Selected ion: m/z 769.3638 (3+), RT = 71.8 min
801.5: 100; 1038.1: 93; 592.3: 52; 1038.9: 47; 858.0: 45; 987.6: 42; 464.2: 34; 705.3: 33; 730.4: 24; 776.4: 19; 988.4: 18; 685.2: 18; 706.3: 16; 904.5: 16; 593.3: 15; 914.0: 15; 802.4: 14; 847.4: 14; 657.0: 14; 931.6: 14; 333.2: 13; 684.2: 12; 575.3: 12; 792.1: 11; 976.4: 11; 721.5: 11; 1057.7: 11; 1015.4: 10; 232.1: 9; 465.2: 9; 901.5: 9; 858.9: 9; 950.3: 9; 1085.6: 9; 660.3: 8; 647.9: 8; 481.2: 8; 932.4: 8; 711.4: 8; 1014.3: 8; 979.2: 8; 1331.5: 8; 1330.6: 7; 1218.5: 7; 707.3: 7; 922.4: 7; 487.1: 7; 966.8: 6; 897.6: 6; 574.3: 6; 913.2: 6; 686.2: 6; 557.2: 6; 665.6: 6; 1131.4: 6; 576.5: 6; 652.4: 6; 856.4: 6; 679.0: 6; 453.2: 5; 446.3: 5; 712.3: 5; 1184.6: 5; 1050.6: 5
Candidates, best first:
- YAFVGFDNTDSLEAALQMTGR [99%]
PTMs: none | Matched intensity: 69% | Cleavages seen: 11 of 20 | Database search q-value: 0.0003 | Taxon: Trypanosoma cruzi | Precursor neutral mass: 2305.070 Da
What each peak is:
- 801.5: b15++
- 1038.1: b19++
- 592.3: y5+
- 858.0: b16++
- 987.6: b18++
- 464.2: y4+
- 705.3: y6+
- 730.4: b13++
- 776.4: y7+
- 685.2: b6+
- 706.3: y6+ 13C
- 904.5: y17-H2O++
- 593.3: y5+ 13C
- 847.4: y8+
- 657.0: b12-H2O++
- 333.2: y3+
- 575.3: y5-NH3+
- 976.4: y9+
- 721.5: b13-H2O++
- 1057.7: b20-H2O++
- 1015.4: b9+
- 232.1: y2+
- 465.2: y4+ 13C
- 481.2: b4+
- 1331.5: b12+ 13C
- 1330.6: b12+
- 922.4: b17++
- 574.3: y5-H2O+
- 686.2: b6+ 13C
- 453.2: a4+
- 446.3: y4-H2O+

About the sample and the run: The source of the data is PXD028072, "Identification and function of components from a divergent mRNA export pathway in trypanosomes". Taxonomy: Trypanosoma cruzi Dm28c. Conditions of this sample: strain: Dm28c; treatment: pull-down bait TcSub2. Digestion of the proteins employed trypsin. Which instrument? LTQ Orbitrap XL ETD. MS2 resolution: low (0.5 m/z tolerance).